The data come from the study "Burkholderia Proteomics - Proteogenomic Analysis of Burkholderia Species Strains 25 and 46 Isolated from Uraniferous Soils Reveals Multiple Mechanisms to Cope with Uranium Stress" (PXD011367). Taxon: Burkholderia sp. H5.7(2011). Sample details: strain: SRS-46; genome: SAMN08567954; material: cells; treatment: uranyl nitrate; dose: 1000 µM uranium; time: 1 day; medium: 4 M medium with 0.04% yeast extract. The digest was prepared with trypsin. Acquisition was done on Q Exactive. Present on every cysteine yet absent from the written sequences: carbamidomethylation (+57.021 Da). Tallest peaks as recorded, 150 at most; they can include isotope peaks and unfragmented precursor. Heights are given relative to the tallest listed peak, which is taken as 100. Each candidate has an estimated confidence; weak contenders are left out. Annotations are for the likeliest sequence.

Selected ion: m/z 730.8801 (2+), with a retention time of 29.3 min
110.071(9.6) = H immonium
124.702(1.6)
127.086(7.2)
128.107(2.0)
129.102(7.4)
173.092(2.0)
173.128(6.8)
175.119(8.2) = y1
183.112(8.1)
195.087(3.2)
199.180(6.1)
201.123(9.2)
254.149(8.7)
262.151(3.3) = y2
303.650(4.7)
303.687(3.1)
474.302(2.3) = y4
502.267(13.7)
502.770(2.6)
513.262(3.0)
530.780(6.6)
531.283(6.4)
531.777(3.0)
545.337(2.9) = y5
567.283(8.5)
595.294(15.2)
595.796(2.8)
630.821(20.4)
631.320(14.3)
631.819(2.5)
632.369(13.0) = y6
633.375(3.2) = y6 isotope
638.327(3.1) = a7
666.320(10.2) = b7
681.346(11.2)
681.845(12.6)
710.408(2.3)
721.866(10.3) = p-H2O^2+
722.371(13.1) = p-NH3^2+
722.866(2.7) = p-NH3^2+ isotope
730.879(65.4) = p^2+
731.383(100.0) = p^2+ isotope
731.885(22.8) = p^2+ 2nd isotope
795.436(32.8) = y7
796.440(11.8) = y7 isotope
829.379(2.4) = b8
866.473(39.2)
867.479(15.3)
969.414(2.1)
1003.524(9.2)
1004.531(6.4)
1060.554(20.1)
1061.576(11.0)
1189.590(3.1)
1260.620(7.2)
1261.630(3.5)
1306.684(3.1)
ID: IAAEGHSYSAVLSR 90%
Formula: C63H101N19O21; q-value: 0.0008